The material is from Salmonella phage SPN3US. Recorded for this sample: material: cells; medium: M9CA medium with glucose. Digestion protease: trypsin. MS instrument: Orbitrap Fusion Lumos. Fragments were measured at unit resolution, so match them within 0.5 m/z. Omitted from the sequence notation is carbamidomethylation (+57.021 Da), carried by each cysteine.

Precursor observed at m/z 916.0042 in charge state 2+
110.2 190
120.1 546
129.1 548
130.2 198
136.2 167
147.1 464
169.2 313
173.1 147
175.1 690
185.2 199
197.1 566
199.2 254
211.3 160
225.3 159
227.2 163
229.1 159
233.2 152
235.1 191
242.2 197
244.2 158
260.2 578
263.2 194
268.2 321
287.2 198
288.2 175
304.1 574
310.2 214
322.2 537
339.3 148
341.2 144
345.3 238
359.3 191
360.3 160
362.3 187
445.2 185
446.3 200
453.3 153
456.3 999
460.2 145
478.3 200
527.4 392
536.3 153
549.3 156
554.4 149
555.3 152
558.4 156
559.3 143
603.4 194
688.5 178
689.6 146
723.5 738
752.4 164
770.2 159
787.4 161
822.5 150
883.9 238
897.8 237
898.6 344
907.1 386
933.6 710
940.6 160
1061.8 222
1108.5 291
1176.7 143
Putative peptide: SSFMTTDKPIPVAPVIK
How sure: 0.99
PTMs: none | Formula: C84H139N19O24S | Monoisotopic mass: 1829.9961 Da | Mass error: -1.2 ppm | Bond coverage: 12 of 16 | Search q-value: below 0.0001 | Protein's organism: Salmonella phage | Residues whose order the peaks leave open: P9-I10, P11-V12, I16-K17
Fragment annotation:
  456.3 y4
  723.5 y7
  933.6 y9
  175.1 b2
  260.2 y2
  304.1 b3-H2O
  129.1 y1-H2O
  120.1 F immonium
  322.2 b3
  147.1 y1 or a2
  527.4 y5
  907.1 precursor-H2O 2+
  898.6 b8
  1108.5 b10
  1061.8 y10
  242.2 y2-H2O
  359.3 y3
  688.5 b13 2+
  752.4 b7-H2O
  536.3 b5-H2O
  453.3 b4
  554.4 b5
  341.2 y3-H2O
  1176.7 y11